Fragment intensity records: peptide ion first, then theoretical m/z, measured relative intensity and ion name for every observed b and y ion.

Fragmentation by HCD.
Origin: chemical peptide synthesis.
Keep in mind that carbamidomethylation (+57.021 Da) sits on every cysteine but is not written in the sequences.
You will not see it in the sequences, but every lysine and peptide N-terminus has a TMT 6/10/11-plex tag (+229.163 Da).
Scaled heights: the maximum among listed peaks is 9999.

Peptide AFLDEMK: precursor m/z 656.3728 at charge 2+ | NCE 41
301.207	9999 "b1"
376.276	4599 "y1"
448.276	7099 "b2"
507.316	3798 "y2"
561.360	2300 "b3"
636.359	4499 "y3"
676.387	9398 "b4"
751.386	2600 "y4"
805.429	3601 "b5"
864.470	1500 "y5"
936.470	800 "b6"
1011.538	1600 "y6"

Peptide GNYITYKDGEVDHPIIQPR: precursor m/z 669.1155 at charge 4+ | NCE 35
175.119	899 "y1"
272.172	899 "y2"
287.192	225 "b1"
362.229	2472 "y6++"
400.230	899 "y3"
401.235	1011 "b2"
430.759	562 "y7++"
513.314	4494 "y4"
564.298	2135 "b3"
626.398	2585 "y5"
630.838	449 "y11++"
649.879	899 "b7++"
651.004	674 "b13+++"
677.382	1011 "b4"
683.354	112 "b14+++"
707.393	2135 "b8++"
723.451	9999 "y6"
735.903	449 "b9++"
758.744	112 "b16+++"
778.430	787 "b5"
796.423	112 "y18+++"
800.425	2585 "b10++"
801.430	1573 "b17+++"
833.781	112 "b18+++"
849.959	674 "b11++"
860.510	899 "y7"
866.981	112 "y13++"
907.472	7529 "b12++"
941.493	225 "b6"
948.512	225 "y14++"
975.537	337 "y8"
976.002	899 "b13++"
999.036	112 "y15++"
1074.605	112 "y9"
1260.670	225 "y11"

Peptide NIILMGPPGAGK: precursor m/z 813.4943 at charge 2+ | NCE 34
344.213	3899 "b1"
376.276	1200 "y1"
378.234	800 "y6++"
433.297	1899 "y2"
457.297	6699 "b2"
504.334	600 "y3"
561.356	700 "y4"
570.381	8798 "b3"
658.409	2400 "y5"
683.465	8100 "b4"
755.461	7797 "y6"
812.483	9999 "y7"
814.506	5800 "b5"
871.527	5000 "b6"
943.523	4499 "y8"
968.580	200 "b7"
1056.607	3501 "y9"
1122.654	100 "b9"
1169.691	1999 "y10"
1193.691	300 "b10"
1250.713	200 "b11"
1282.775	600 "y11"

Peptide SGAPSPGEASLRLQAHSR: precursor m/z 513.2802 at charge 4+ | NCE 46
175.119	1500 "y1"
262.151	600 "y2"
317.202	700 "b1"
374.224	3000 "b2"
399.210	500 "y3"
434.249	200 "y7++"
445.261	9999 "b3"
470.247	500 "y4"
490.791	100 "y8++"
534.307	400 "y9++"
542.314	500 "b4"
569.826	1400 "y10++"
598.306	600 "y5"
629.346	1400 "b5"
634.347	500 "y11++"
662.858	2199 "y12++"
711.390	1800 "y6"
754.900	100 "y14++"

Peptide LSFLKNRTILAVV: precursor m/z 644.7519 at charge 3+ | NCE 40
118.086	2739 "y1"
217.155	3150 "y2"
343.254	3973 "b1"
430.286	1369 "b2"
524.352	3699 "b5++"
577.355	1781 "b3"
581.373	1096 "b6++"
659.424	1644 "b7++"
709.948	1644 "b8++"
751.985	1369 "y11++"
766.490	6983 "b9++"
795.501	2055 "y12++"
823.032	9999 "b10++"
858.550	9999 "b11++"
885.552	1096 "y8"

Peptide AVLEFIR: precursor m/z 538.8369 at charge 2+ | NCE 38
175.119	9999 "y1"
288.203	600 "y2"
301.207	2600 "b1"
400.276	2400 "b2"
435.271	2700 "y3"
513.360	2199 "b3"
564.314	300 "y4"
642.402	5497 "b4"
677.398	600 "y5"
776.466	800 "y6"
789.471	3000 "b5"
902.555	600 "b6"

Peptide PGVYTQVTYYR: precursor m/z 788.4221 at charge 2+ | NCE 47
175.119	8998 "y1"
338.182	1500 "y2"
384.244	7597 "b2"
483.313	9999 "b3"
501.246	1400 "y3"
602.293	1100 "y4"
646.376	5297 "b4"
701.362	600 "y5"
747.424	2400 "b5"
829.420	400 "y6"
875.482	2900 "b6"
974.551	400 "b7"